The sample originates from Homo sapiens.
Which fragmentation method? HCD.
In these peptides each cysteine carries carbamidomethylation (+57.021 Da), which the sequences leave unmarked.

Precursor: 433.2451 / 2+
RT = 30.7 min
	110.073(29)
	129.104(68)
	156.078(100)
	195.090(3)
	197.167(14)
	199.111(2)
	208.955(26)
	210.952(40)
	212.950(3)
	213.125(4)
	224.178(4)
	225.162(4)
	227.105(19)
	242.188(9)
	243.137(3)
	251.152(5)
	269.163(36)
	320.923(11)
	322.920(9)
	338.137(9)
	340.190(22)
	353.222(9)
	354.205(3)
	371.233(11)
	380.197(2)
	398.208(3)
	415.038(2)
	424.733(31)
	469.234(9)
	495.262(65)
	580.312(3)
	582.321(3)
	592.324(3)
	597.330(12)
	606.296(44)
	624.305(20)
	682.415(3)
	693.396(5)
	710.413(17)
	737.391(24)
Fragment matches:
y1: 156.078
y2: 269.163
y3: 398.208
y4: 495.262
y5: 624.305
y6: 737.391
b2: 242.188
b3: 371.233
b5: 597.330
b6: 710.413
y2-H2O: 251.152
y3-H2O: 380.197
y5-H2O: 606.296
b2-H2O: 224.178
b2-NH3: 225.162
b3-H2O: 353.222
b3-NH3: 354.205
a6: 682.415
prec-NH3²⁺: 424.733
int(EP-CO): 199.111
int(EP): 227.105
int(LE): 243.137
int(LEP): 340.190
int(LEPE): 469.234
H immonium: 110.073
Leading candidate: KLEPELH (high)
Modified residues: none; Chemical formula: C39H64N10O12; Precursor error: +5.9 ppm; Precursor neutral mass: 864.476 Da